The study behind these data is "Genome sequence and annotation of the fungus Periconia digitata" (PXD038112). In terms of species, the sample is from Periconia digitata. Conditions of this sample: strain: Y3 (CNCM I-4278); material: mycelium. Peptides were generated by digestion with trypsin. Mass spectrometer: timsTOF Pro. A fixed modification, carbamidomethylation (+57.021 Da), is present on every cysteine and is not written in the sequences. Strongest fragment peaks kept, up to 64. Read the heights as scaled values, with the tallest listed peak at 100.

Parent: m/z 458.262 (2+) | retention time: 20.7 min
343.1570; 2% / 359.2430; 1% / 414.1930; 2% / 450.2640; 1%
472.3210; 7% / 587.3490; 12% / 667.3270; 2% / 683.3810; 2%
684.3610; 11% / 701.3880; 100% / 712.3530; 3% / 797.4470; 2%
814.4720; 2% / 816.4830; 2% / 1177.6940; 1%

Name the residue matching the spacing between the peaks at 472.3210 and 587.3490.
The spacing comes out at 115.0280. That corresponds to aspartate (D), residue mass 115.0269.

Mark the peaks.
359.24  y3 +ALR
472.32  y4 +L
587.35  y5 +D
701.39  y6 +N
814.47  y7 +I
683.38  y6-H2O
684.36  y6-NH3
797.45  y7-NH3
343.16  int. IND
414.19  int. NDLA

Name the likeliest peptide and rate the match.
* TINDLALR 99%

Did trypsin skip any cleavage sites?
No missed sites.